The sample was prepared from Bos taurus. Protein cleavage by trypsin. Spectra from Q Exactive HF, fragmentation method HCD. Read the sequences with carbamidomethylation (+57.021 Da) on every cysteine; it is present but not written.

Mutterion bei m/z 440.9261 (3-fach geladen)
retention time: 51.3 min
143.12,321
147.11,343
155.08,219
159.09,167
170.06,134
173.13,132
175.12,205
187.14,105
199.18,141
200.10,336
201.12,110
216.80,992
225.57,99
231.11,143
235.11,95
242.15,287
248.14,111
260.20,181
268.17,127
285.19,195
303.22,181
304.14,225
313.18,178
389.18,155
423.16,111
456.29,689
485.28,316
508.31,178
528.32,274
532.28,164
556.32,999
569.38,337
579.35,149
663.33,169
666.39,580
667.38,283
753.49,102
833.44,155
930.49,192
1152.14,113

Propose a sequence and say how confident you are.
SRAGIAVSAFTLK (confident)

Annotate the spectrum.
[(556.32, "b6+"), (666.39, "y6+"), (147.11, "y1+"), (485.28, "b5+"), (242.15, "AGI internal"), (528.32, "a6+"), (260.20, "y2+"), (508.31, "y4+"), (579.35, "y5+")]
Probable second peptide in the scan: AGALLPAIR (2+, m/z 441.28): y1+ 175.12, b3+ 200.10, b4+ 313.18, y4+ 456.29, y5+ 569.38, y7+ 753.49